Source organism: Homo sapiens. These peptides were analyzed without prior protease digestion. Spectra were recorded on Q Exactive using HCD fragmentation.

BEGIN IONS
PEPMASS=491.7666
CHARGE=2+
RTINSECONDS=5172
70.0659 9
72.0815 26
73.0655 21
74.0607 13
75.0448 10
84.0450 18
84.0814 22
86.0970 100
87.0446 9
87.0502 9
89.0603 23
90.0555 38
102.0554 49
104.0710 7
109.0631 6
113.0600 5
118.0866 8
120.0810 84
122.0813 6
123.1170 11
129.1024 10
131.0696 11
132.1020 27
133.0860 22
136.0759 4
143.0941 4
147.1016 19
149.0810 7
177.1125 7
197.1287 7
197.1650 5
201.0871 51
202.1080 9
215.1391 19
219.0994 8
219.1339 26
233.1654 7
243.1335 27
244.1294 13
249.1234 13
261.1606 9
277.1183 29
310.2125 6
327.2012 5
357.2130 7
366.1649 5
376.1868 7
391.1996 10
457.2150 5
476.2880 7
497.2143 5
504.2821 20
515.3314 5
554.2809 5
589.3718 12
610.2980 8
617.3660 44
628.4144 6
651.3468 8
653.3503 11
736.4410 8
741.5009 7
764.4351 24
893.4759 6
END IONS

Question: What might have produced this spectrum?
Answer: KDFIIFEA 99%

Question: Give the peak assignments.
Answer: imm E-H2O 84.05; imm K-NH3 84.08; imm L/I 86.10; y1 90.06; imm E 102.06; imm F 120.08; y2-H2O 201.09; y2 219.10; b2 244.13; y3 366.16; internal DFI 376.19; b3 391.20; a4 476.29; b4 504.28; a5 589.37; b5 617.37; a6 736.44; b6 764.44; b7 893.48

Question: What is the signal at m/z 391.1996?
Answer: m/z 391.1996 is identified as b3, representing the first 3 residues (KDF), charge 1+.

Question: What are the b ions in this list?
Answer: b2, b3, b4, b5, b6 and b7.